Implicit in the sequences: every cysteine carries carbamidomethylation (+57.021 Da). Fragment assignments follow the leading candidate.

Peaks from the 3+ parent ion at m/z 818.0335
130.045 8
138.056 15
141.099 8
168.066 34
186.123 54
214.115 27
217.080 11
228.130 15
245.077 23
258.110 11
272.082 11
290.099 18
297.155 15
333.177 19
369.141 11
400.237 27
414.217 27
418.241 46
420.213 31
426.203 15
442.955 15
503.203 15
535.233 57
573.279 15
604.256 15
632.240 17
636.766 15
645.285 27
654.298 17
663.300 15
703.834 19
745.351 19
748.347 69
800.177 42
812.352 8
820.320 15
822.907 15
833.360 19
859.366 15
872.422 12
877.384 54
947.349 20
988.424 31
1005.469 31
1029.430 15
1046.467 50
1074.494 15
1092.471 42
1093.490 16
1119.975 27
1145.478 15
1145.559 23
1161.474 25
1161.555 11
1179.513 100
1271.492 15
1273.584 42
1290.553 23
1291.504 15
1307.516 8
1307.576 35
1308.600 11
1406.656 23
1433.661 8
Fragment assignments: [(186.12, "a2"), (214.12, "b2"), (217.08, "int. DE-28"), (245.08, "int. DE"), (258.11, "int. QE"), (290.10, "int. SSD"), (333.18, "y3"), (420.21, "y4"), (503.20, "b5"), (535.23, "y5"), (645.29, "y12-18^2"), (654.30, "y12^2"), (703.83, "y13^2"), (745.35, "b7"), (748.35, "y7"), (812.35, "p-17^3"), (859.37, "y8-18"), (877.38, "y8"), (988.42, "y9-17"), (1029.43, "b10-17"), (1046.47, "b10"), (1092.47, "y10"), (1119.98, "y21^2"), (1179.51, "y11"), (1273.58, "b12"), (1290.55, "y12-17"), (1307.58, "y12"), (1406.66, "y13")]
Peptide call: NVSSDEISDVVQSSQENVDSGEK [0.99]
Modifications: none
Monoisotopic mass: 2451.0885 Da
Explained intensity: 58%
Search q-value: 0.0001
Observed mass: 2451.079 Da

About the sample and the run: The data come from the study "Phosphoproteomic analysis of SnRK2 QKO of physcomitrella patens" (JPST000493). Sample conditions: organism: Physcomitrella patens. Cleaved with trypsin. Which instrument? TripleTOF 5600.